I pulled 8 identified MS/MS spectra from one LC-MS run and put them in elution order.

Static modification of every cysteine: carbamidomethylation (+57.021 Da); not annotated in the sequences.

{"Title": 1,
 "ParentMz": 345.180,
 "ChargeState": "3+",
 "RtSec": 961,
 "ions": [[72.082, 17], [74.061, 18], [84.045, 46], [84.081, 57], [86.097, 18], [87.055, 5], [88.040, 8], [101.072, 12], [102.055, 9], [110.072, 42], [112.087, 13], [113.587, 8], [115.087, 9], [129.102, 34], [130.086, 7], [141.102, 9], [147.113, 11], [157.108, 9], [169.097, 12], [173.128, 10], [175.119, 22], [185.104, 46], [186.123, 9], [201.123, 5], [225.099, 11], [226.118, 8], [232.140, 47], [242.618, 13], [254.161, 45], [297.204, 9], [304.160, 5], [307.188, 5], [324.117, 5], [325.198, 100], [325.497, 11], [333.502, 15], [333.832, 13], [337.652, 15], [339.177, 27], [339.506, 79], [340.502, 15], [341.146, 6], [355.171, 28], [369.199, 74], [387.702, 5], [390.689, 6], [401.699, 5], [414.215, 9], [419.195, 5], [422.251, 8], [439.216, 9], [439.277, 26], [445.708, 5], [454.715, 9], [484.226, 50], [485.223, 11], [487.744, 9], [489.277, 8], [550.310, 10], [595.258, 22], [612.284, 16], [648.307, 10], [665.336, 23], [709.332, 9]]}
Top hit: RPAPQDHGR
Match confidence: good
Ion assignments:
84.045	imm Q-NH3
88.040	imm D
101.072	imm Q
110.072	imm H
112.087	imm R-NH3
141.102	int PA-CO
157.108	y(1)-H2O
169.097	int PA
175.119	y(1)
185.104	y(3)++
226.118	int PQ
232.140	y(2)
242.618	y(4)++
254.161	b(2)
297.204	a(3)
307.188	b(3)-H2O
325.198	b(3)
339.177	precursor-H2O+++
339.506	precursor-NH3+++
341.146	int PQD
355.171	y(6)++
369.199	y(3)
390.689	y(7)++
401.699	b(7)++
422.251	b(4)
439.216	y(8)++
484.226	y(4)
550.310	b(5)
595.258	y(5)-NH3
612.284	y(5)
648.307	b(6)-NH3
665.336	b(6)
709.332	y(6)

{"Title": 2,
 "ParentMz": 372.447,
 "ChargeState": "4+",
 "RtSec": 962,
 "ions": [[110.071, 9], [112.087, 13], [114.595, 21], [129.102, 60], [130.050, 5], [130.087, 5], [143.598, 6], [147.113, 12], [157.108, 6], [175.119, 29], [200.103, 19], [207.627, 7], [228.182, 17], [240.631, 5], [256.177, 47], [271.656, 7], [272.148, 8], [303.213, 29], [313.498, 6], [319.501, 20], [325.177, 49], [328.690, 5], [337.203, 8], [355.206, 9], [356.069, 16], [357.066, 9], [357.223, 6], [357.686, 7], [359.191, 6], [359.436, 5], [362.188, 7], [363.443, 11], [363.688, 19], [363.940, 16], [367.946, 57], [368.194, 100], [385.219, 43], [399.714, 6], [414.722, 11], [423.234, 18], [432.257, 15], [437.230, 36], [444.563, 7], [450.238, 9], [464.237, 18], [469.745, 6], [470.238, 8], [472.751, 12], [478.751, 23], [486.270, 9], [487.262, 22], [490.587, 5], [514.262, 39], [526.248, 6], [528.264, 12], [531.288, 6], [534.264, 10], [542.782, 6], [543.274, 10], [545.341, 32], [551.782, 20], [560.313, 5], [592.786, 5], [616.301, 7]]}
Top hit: RVEEQREQEKR
Match confidence: good
Ion assignments:
112.087	imm R-NH3
143.598	y(2)-NH3++
157.108	y(1)-H2O
175.119	y(1)
207.627	y(3)-H2O++
228.182	a(2)
256.177	b(2)
271.656	y(4)-H2O++
272.148	y(4)-NH3++
303.213	y(2)
325.177	y(7)+++
357.223	a(3)
367.946	precursor-H2O++++
368.194	y(8)+++
385.219	b(3)
399.714	b(6)++
414.722	y(6)-NH3++
423.234	y(6)++
432.257	y(3)
464.237	b(7)++
478.751	y(7)-NH3++
486.270	a(4)
487.262	y(7)++
514.262	b(4)
528.264	b(8)++
542.782	y(8)-H2O++
543.274	y(8)-NH3++
551.782	y(8)++
560.313	y(4)
592.786	b(9)++
616.301	y(9)++

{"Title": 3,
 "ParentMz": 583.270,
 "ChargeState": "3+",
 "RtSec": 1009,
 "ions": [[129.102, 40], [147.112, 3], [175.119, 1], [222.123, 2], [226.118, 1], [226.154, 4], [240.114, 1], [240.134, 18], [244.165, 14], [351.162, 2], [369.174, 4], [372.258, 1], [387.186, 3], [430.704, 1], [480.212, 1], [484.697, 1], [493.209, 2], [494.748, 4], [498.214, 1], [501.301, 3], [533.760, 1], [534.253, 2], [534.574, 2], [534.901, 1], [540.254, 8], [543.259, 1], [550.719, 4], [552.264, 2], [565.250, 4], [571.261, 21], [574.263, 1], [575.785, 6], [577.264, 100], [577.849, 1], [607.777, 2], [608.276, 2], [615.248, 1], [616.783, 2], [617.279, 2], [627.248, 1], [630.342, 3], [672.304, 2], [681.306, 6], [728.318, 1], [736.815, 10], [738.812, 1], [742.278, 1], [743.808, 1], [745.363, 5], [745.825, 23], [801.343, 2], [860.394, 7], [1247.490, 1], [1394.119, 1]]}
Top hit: EKEEEN[Deamidated]KDDEEKPK
Match confidence: firm
Ion assignments:
129.102	y(1)-H2O
147.112	y(1)
226.154	y(2)-H2O
240.134	b(2)-H2O
244.165	y(2)
369.174	b(3)-H2O
372.258	y(3)
387.186	b(3)
430.704	y(7)++
493.209	b(8)-H2O++
494.748	y(8)++
498.214	b(4)-H2O
501.301	y(4)
540.254	y(13)+++
543.259	y(9)-H2O++
550.719	b(9)-H2O++
552.264	y(9)++
577.264	precursor-H2O+++
607.777	y(10)-H2O++
608.276	y(10)-NH3++
615.248	b(10)-H2O++
616.783	y(10)++
630.342	y(5)
672.304	y(11)-H2O++
681.306	y(11)++
736.815	y(12)-H2O++
742.278	b(6)-H2O
743.808	b(12)-H2O++
745.363	y(6)
745.825	y(12)++
801.343	b(13)++
860.394	y(7)
1247.490	b(10)

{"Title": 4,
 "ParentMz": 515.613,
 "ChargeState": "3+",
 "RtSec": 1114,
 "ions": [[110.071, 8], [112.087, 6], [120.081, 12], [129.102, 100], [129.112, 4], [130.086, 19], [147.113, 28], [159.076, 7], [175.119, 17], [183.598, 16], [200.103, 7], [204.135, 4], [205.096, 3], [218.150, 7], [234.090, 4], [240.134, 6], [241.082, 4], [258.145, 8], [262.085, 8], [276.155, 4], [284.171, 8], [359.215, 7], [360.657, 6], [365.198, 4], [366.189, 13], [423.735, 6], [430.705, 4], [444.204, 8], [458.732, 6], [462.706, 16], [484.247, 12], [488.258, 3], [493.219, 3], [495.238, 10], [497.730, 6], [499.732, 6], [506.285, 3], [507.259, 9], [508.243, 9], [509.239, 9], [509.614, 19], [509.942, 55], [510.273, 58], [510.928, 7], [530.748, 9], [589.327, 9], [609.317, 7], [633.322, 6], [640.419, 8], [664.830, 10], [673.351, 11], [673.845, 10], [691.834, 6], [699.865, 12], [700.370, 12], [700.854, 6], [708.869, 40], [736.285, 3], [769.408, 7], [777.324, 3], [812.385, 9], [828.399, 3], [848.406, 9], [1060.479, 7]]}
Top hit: KAQIEEEKKNAEK
Match confidence: firm
Ion assignments:
129.102	y(1)-H2O
130.086	y(1)-NH3
147.113	y(1)
258.145	y(2)-H2O
276.155	y(2)
359.215	y(6)++
423.735	y(7)++
444.204	y(4)-NH3
488.258	y(8)++
509.614	precursor-H2O+++
509.942	precursor-NH3+++
510.273	precursor-NH3+++ 13C
589.327	y(5)
609.317	y(10)++
664.830	y(11)-NH3++
673.351	y(11)++
699.865	b(12)++
700.370	b(12)++ 13C
708.869	y(12)++
828.399	b(7)

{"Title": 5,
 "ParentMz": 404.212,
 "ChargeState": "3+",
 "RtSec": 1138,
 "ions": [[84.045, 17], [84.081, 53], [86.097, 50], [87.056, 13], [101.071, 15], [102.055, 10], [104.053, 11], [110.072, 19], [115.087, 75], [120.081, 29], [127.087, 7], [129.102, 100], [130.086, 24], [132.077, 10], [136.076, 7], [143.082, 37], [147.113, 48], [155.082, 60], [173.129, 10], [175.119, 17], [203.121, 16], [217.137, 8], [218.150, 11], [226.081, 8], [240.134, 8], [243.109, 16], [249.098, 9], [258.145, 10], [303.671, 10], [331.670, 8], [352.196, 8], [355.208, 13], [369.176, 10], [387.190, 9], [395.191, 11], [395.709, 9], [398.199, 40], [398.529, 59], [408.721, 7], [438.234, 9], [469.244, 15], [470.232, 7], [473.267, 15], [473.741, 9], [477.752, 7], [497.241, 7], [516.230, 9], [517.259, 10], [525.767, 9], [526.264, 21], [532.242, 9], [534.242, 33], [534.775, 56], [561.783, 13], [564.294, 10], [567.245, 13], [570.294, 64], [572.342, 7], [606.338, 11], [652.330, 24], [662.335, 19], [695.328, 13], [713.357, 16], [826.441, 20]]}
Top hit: AANQLDKDHAK
Match confidence: firm
Ion assignments:
84.045	imm Q-NH3
84.081	imm K-NH3
86.097	imm L/I
87.056	imm N
101.071	imm Q
110.072	imm H
115.087	a(2)
129.102	y(1)-H2O
130.086	y(1)-NH3
143.082	b(2)
147.113	y(1)
218.150	y(2)
243.109	int NQ
355.208	y(3)
469.244	y(8)-NH3++
470.232	y(4)
477.752	y(8)++
497.241	b(9)++
525.767	y(9)-H2O++
526.264	y(9)-NH3++
534.775	y(9)++
561.783	y(10)-NH3++
570.294	y(10)++
713.357	y(6)
826.441	y(7)

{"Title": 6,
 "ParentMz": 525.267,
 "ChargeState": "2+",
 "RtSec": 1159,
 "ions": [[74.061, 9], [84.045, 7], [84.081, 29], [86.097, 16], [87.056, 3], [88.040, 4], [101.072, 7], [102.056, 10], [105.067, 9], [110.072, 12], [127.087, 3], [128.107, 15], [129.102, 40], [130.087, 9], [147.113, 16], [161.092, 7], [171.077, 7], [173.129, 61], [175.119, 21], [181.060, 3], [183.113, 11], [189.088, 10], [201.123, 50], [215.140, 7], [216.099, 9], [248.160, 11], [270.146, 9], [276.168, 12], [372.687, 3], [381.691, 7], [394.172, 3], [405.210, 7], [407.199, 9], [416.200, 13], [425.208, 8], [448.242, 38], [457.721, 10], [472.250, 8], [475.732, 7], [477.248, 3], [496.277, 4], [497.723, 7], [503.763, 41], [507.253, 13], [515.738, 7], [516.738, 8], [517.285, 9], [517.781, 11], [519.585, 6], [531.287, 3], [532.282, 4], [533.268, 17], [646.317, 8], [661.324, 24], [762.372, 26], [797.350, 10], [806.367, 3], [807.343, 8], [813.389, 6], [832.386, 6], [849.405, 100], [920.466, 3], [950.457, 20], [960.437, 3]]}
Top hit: VTSTQQQ[Deamidated]TR
Match confidence: good
Ion assignments:
74.061	imm T
84.045	imm Q-NH3
101.072	imm Q
161.092	int TS-CO
171.077	int TS-H2O
173.129	a(2)
175.119	y(1)
183.113	b(2)-H2O
189.088	int TS
201.123	b(2)
270.146	b(3)-H2O
276.168	y(2)
372.687	y(6)-H2O++
381.691	y(6)++
405.210	y(3)
416.200	y(7)-H2O++
425.208	y(7)++
475.732	y(8)++
533.268	y(4)
661.324	y(5)
762.372	y(6)
832.386	y(7)-NH3
849.405	y(7)
950.457	y(8)

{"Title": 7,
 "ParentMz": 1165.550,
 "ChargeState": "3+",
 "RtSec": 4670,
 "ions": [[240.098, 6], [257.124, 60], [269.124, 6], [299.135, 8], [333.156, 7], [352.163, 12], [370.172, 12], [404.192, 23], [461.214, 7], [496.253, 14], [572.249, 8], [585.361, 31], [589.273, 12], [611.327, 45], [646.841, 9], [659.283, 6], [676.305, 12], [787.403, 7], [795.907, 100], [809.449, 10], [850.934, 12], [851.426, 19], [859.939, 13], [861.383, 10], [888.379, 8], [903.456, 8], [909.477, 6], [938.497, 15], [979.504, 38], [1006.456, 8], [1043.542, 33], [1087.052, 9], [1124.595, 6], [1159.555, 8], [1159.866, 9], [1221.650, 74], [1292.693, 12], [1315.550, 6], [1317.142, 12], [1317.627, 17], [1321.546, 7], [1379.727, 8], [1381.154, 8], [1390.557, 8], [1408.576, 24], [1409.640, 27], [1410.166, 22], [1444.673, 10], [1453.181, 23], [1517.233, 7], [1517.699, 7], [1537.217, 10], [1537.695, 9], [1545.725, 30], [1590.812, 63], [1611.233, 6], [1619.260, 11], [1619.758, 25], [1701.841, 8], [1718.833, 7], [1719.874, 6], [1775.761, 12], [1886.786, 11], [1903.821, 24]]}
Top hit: NAAFGQSGGAGSDSNSPGNVQPNSAPSVESHPVLEK with an M+1 precursor
Match confidence: good
Ion assignments:
240.098	b(3)-NH3
257.124	b(3)
269.124	int PGN
299.135	int NSP
333.156	int FGQ
370.172	int PNSA
404.192	b(4)
461.214	b(5)
496.253	int PGNVQ
572.249	b(6)-NH3
585.361	y(5)
589.273	b(6)
611.327	y(11)++
646.841	y(12)++
659.283	b(7)-NH3
676.305	b(7)
787.403	y(15)-NH3++
795.907	y(15)++
809.449	y(7)
850.934	y(16)-H2O++
851.426	y(16)-NH3++
859.939	y(16)++
861.383	b(10)
909.477	y(17)++
938.497	y(8)
1043.542	y(20)++
1087.052	y(21)++
1124.595	y(10)
1221.650	y(11)
1292.693	y(12)
1317.142	y(26)++
1321.546	b(15)
1379.727	y(13)
1381.154	y(28)++
1390.557	b(16)-H2O
1408.576	b(16)
1444.673	y(30)-NH3++
1453.181	y(30)++
1537.217	y(32)-NH3++
1545.725	y(32)++
1590.812	y(15)
1619.260	y(33)++
1619.758	y(33)++ 13C
1701.841	y(16)-NH3
1775.761	b(20)
1886.786	b(21)-NH3
1903.821	b(21)

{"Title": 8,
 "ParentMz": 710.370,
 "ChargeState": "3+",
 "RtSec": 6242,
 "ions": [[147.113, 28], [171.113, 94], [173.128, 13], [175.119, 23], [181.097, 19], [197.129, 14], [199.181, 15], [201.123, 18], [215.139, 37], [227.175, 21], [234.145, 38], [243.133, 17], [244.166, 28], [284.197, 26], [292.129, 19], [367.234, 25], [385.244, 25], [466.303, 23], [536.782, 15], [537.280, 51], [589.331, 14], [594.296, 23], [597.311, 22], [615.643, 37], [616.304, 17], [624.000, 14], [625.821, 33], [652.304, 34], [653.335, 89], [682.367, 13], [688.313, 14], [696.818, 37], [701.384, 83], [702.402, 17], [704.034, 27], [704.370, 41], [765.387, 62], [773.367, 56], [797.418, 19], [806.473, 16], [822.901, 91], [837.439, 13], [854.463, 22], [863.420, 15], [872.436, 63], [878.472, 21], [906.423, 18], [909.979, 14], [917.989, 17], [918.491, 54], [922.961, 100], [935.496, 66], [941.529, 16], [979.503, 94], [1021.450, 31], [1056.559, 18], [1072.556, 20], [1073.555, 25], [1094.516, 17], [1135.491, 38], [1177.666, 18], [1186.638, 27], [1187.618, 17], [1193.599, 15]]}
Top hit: AVLTVVKDDDHGILDQFSR with an M+1 precursor
Match confidence: good
Ion assignments:
171.113	b(2)
173.128	int TV-CO
175.119	y(1)
197.129	int LT-H2O
199.181	int IL-CO
201.123	int TV
215.139	int LT
227.175	int IL
284.197	b(3)
367.234	b(4)-H2O
385.244	b(4)
466.303	b(5)-H2O
536.782	y(9)++
537.280	y(4)
594.296	y(10)++
597.311	b(11)++
615.643	y(16)+++
625.821	b(12)++
652.304	y(5)
653.335	y(17)+++
682.367	b(13)++
704.034	precursor-H2O+++
704.370	precursor-NH3+++
765.387	y(6)
773.367	y(13)++
822.901	y(14)++
872.436	y(15)++
878.472	y(7)
922.961	y(16)++
935.496	y(8)
941.529	b(9)
979.503	y(17)++
1056.559	b(10)
1072.556	y(9)
1073.555	y(9) 13C

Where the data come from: The origin of the sample is Homo sapiens. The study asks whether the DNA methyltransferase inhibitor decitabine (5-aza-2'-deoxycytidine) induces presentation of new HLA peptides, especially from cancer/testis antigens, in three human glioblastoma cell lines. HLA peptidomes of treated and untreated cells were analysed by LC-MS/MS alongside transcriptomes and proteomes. Experimental condition: material: glioblastoma cell line cells. For these spectra the fragmentation method was HCD.